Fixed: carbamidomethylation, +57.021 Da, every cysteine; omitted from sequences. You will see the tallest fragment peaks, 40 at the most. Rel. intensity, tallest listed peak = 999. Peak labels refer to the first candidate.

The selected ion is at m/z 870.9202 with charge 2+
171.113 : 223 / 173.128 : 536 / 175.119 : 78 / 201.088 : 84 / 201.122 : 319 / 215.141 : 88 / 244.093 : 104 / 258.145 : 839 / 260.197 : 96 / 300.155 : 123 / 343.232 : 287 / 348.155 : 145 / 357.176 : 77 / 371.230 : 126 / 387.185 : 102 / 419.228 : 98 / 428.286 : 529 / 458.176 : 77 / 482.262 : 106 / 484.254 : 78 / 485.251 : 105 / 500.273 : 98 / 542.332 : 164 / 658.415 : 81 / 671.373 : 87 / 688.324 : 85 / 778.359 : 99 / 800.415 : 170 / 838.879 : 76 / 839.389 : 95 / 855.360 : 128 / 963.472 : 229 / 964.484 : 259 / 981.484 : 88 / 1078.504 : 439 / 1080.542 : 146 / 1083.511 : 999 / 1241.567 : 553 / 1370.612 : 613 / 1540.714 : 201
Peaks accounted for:
171.113	int LG
173.128	a2
201.122	b2
244.093	int EN
258.145	b3
260.197	y2
300.155	int GIE
343.232	a4
371.230	b4
428.286	y4
482.262	b5-H2O
500.273	b5
542.332	y5
671.373	y6
778.359	b7
800.415	y7
963.472	y8
964.484	y8 isotope
1078.504	y9
1241.567	y10
1370.612	y11
1540.714	y13
Suggested sequence: SLGIEYDYEENPALK
Probability correct: 0.99
Mods: none; Intensity explained: 70%; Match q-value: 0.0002; From protein: Sulfide dehydrogenase, flavoprotein subunit (fccB', O66600); Position in protein: 136-150; Organism: Aquifex aeolicus; Neutral mass: 1739.826 Da; Peptide ends: one end was not made by the enzyme

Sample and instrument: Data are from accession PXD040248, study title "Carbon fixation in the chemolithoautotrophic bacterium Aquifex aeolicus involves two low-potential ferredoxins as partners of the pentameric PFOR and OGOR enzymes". Sample from Aquifex aeolicus. The peptides come from proteins digested with trypsin. Spectra were recorded on Q Exactive using HCD fragmentation.